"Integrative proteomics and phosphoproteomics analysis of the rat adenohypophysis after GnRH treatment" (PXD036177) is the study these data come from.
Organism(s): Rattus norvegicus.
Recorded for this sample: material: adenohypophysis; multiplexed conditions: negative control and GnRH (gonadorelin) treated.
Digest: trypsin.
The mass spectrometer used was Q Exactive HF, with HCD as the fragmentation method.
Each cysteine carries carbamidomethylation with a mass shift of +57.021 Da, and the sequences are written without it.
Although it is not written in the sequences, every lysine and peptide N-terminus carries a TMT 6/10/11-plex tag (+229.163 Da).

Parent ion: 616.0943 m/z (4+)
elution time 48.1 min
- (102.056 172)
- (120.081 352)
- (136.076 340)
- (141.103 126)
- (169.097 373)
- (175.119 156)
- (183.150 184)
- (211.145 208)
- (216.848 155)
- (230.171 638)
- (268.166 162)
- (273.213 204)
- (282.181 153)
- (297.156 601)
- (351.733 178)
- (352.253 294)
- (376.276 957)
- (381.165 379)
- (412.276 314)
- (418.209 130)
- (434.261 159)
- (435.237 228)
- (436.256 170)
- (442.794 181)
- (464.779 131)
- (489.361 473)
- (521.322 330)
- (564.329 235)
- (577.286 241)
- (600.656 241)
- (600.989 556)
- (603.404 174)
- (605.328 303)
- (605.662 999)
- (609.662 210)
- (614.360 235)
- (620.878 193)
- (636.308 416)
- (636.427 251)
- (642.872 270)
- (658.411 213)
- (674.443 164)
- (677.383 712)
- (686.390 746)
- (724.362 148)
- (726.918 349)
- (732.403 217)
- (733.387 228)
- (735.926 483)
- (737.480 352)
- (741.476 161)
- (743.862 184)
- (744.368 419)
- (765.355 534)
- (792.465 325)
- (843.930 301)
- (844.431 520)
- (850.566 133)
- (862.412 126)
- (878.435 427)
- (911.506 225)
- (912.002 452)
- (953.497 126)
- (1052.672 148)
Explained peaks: 102.056 -> imm(E), 136.076 -> imm(Y), 175.119 -> y1, 230.171 -> intact tag, 351.733 -> b2 2+, 418.209 -> y3-NH3, 435.237 -> y3, 464.779 -> b4 2+, 521.322 -> b5 2+, 614.360 -> b6 2+, 636.308 -> y5, 642.872 -> b7 2+, 677.383 -> b8-H2O 2+, 686.390 -> b8 2+, 726.918 -> b9-H2O 2+, 735.926 -> b9 2+, 765.355 -> y6, 792.465 -> b10 2+, 878.435 -> y7
Leading candidate: KDPELWGSVLLESNPYR
ID confidence: secure, 99%
Monoisotopic mass: 2460.3419 Da | Precursor error: +2.5 ppm | Cleavages seen: 12 of 16 | Protein match: Clathrin heavy chain 1 (Cltc, P11442) | Protein's organism: Rattus norvegicus | Neutral mass: 2460.348 Da | Order not shown by the fragments: K1-D2, P3-E4, S13-N14, P15-Y16